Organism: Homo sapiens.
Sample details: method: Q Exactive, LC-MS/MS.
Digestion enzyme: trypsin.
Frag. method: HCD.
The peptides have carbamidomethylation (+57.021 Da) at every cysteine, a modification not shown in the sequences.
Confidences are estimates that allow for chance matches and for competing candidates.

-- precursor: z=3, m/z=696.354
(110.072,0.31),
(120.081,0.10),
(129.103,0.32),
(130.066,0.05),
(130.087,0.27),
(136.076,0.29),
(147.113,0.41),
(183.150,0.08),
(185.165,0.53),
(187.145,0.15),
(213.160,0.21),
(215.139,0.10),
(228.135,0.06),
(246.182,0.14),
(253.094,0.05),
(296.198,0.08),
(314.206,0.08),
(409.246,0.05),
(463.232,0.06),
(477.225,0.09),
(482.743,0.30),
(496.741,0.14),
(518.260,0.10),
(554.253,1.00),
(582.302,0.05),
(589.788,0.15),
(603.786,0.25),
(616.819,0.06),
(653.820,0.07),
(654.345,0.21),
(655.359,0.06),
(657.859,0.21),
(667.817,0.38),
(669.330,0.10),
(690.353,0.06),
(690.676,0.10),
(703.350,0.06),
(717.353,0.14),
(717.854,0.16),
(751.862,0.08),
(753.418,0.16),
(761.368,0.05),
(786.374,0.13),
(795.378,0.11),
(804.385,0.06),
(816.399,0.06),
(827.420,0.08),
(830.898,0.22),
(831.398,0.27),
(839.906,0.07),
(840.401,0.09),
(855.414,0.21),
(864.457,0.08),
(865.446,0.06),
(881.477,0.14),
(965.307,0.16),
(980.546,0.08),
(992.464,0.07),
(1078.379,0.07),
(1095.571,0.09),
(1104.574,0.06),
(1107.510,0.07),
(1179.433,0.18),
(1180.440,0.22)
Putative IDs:
1. [-17.0265]-QNLSRSWHDVQVSSAYVK (prob. 99%)
Theoretical neutral mass: 2086.0232 Da | Protein match: Tumor protein D54 (TPD52L2, O43399) | Taxon: Homo sapiens | Neutral mass: 2086.040 Da | Order taken from the database: Q1-R5
Interpreted peaks:
m/z 147.11: y1
m/z 246.18: y2
m/z 409.25: y3
m/z 654.35: y6
m/z 753.42: y7
m/z 881.48: y8
m/z 980.55: y9
m/z 1095.57: y10
m/z 616.82: y11++
m/z 582.30: b5
m/z 669.33: b6
m/z 855.41: b7
m/z 496.74: b8++
m/z 1107.51: b9
m/z 554.25: b9++
m/z 603.79: b10++
m/z 667.82: b11++
m/z 717.35: b12++
m/z 804.39: b14++
m/z 839.91: b15++
m/z 129.10: y1-H2O
m/z 130.09: y1-NH3
m/z 864.46: y8-NH3
m/z 751.86: b13-H2O++
m/z 795.38: b14-H2O++
m/z 830.90: b15-H2O++
m/z 831.40: b15-NH3++
m/z 827.42: a7
m/z 690.35: precursor-H2O+++
m/z 690.68: precursor-NH3+++
m/z 228.14: NL internal
m/z 253.09: HD internal
m/z 110.07: imm(H)
m/z 136.08: imm(Y)
m/z 717.85: b12++ M+1
m/z 840.40: b15++ M+1